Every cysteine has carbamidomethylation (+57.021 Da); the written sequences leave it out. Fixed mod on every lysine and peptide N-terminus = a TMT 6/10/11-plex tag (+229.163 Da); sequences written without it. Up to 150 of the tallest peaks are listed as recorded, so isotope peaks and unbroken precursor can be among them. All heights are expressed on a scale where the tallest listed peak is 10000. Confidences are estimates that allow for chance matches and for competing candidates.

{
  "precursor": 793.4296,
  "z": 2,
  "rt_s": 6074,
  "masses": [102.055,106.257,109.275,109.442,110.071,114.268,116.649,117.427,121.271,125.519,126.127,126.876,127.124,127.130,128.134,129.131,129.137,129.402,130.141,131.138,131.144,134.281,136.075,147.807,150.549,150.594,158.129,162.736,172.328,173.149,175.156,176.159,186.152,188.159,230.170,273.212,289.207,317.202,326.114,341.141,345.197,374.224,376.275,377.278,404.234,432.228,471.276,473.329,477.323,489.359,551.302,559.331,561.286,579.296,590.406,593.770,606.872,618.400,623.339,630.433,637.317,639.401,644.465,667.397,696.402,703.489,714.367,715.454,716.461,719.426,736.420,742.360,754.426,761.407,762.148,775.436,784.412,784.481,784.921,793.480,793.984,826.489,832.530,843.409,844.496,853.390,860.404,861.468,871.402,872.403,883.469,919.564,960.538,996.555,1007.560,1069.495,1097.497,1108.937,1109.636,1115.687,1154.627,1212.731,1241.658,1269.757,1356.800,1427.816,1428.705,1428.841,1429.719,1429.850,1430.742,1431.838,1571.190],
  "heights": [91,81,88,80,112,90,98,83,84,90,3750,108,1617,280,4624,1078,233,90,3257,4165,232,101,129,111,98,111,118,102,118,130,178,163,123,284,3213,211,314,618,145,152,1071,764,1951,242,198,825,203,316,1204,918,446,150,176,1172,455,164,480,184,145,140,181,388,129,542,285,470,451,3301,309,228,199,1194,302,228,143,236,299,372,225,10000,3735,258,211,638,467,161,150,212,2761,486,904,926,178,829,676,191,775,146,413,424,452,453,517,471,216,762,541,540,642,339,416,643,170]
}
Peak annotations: [(376.275, "y1"), (489.359, "y2"), (618.400, "y3"), (715.454, "y4"), (844.496, "y5"), (1007.560, "y6"), (1154.627, "y7"), (1241.658, "y8"), (345.197, "b1"), (432.228, "b2"), (579.296, "b3"), (742.360, "b4"), (871.402, "b5"), (1097.497, "b7"), (826.489, "y5-H2O"), (561.286, "b3-H2O"), (853.390, "b5-H2O"), (317.202, "a1"), (404.234, "a2"), (551.302, "a3"), (714.367, "a4"), (843.409, "a5"), (1069.495, "a7"), (102.055, "imm(E)"), (136.075, "imm(Y)"), (230.170, "intact tag"), (126.127, "reporter"), (127.124, "reporter"), (127.130, "reporter"), (128.134, "reporter"), (129.131, "reporter"), (129.137, "reporter"), (130.141, "reporter"), (131.138, "reporter"), (131.144, "reporter"), (377.278, "y1 isotope"), (716.461, "y4 isotope"), (872.403, "b5 isotope")]
Candidate sequences:
  DSFYEPELK (secure, 99%)
PTMs: only the fixed ones; Molecular formula: C68[13C]8H114N12[15N]2O22; Theoretical neutral mass: 1584.8441 Da; Precursor mass error: +0.3 ppm; Intensity explained: 55%; Bond coverage: 8 of 8; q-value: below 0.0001; Protein match: Xanthine dehydrogenase/oxidase (XDH, Q9MYW6); Neutral mass: 1584.845 Da

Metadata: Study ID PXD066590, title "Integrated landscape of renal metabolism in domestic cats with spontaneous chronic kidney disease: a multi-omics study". Biological source: Felis catus. The sample: material: kidney cortex. The digesting enzyme was trypsin. What were the spectra measured on? Orbitrap Fusion Lumos.